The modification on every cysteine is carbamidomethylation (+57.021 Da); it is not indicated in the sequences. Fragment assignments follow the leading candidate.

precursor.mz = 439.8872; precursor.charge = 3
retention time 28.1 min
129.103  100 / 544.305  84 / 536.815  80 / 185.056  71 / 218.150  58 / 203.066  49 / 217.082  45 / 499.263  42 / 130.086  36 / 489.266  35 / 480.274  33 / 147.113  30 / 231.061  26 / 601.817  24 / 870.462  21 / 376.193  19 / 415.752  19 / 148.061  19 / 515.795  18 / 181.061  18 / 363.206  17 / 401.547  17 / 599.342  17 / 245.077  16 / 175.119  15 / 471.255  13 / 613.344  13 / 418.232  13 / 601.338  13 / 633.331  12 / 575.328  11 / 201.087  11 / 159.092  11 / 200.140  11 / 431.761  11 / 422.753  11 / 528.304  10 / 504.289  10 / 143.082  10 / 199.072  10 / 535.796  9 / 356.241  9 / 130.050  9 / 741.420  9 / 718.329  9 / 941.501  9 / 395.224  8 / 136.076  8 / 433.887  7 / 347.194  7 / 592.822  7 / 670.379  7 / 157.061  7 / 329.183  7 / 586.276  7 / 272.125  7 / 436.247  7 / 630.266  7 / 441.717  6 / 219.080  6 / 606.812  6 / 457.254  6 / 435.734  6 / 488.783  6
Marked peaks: 129.103: y1-H2O+, 130.086: y1-NH3+, 147.113: y1+, 159.092: imm(W), 200.140: y2-H2O+, 203.066: a2+, 218.150: y2+, 231.061: b2+, 272.125: internal AAE, 329.183: y3-H2O+, 347.194: y3+, 356.241: internal RAK, 363.206: y10+++, 401.547: y11+++, 418.232: y4+, 422.753: y8++, 433.887: precursor-H2O+++, 441.717: b8-H2O++, 471.255: y5-H2O+, 489.266: y5+, 515.795: y9++, 535.796: y10-NH3++, 544.305: y10++, 586.276: b11++, 601.817: y11++, 630.266: b5+
Plausible peptides: {"DDGWRAKAAEAK": "99%"}
Modified residues: none
Theoretical neutral mass: 1316.6473 Da
Mass error: -5.7 ppm
Share of listed intensity explained: 49%
Bond coverage: 10 of 11
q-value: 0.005
From protein: Eukaryotic translation initiation factor 3 subunit A (LOC113502878, A0A7E5WI27)
Organism: Trichoplusia ni
Order not shown by the fragments: A6-K7

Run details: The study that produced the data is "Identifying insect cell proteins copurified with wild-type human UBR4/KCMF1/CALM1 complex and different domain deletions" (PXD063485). Species: Trichoplusia ni. Experimental condition: strain: High Five cells; material: purified recombinant human UBR4/KCMF1/CALM1 complex with copurified insect proteins; extract: HisTrap affinity and size-exclusion purification. The protease used was Asp-N. Fragmentation by HCD; spectra measured on Orbitrap Exploris 480.